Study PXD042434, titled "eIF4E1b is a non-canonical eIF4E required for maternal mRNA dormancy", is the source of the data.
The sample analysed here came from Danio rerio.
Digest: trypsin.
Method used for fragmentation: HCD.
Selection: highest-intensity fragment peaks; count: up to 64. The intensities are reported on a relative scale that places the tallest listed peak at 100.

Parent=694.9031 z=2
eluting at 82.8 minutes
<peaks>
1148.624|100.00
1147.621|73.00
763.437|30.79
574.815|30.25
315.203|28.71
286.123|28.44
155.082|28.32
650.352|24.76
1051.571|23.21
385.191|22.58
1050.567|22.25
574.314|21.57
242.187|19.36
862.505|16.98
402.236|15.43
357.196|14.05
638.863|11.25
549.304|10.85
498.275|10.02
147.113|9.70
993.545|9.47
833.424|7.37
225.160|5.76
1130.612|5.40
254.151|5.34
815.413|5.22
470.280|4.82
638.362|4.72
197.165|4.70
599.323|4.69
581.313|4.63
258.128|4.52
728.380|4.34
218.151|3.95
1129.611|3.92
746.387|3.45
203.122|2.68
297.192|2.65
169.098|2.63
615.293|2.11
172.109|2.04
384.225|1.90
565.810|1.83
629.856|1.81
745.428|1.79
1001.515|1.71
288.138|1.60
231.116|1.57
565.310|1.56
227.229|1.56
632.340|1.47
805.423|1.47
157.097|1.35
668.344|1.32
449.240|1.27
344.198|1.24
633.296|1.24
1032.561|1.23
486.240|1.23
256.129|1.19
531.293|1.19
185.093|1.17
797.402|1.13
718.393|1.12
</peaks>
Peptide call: LKPGMVLTFSPAK
Estimated probability: 99%
Elemental formula: C65H109N15O16S | Error: +1.4 ppm | Share of listed intensity explained: 87% | Bonds covered: 12 of 12 | From protein: Elongation factor 1-alpha (eef1a1l3, Q7ZWA1) | Position in protein: 297-309 | Taxon: Danio rerio | Observed mass: 1387.792 Da | Cleavage: one end was not made by the enzyme | Order not shown by the fragments: none
Peak assignments: y1 = 147.113; internal PG = 155.082; internal SP-CO = 157.097; internal PA = 169.098; internal SP = 185.093; internal MV-CO = 203.122; y2 = 218.151; b2-NH3 = 225.160; internal MV = 231.116; b2 = 242.187; internal SPA = 256.129; internal PGM = 286.123; internal GMV = 288.138; y3-H2O = 297.192; y3 = 315.203; y4-H2O = 384.225; internal PGMV = 385.191; y4 = 402.236; internal LTFS = 449.240; internal PGMVL = 498.275; y5-H2O = 531.293; y5 = 549.304; y11-H2O 2+ = 565.310; y11-H2O 2+ isotope = 565.810; y11 2+ = 574.314; y11 2+ isotope = 574.815; internal PGMVLT = 599.323; y6-H2O = 632.340; y12 2+ = 638.362; y6 = 650.352; y7-H2O = 745.428; y7 = 763.437; y8 = 862.505; y9 = 993.545; y10-H2O = 1032.561; y10 = 1050.567; y10 isotope = 1051.571; y11-H2O = 1129.611; y11-H2O isotope = 1130.612; y11 = 1147.621; y11 isotope = 1148.624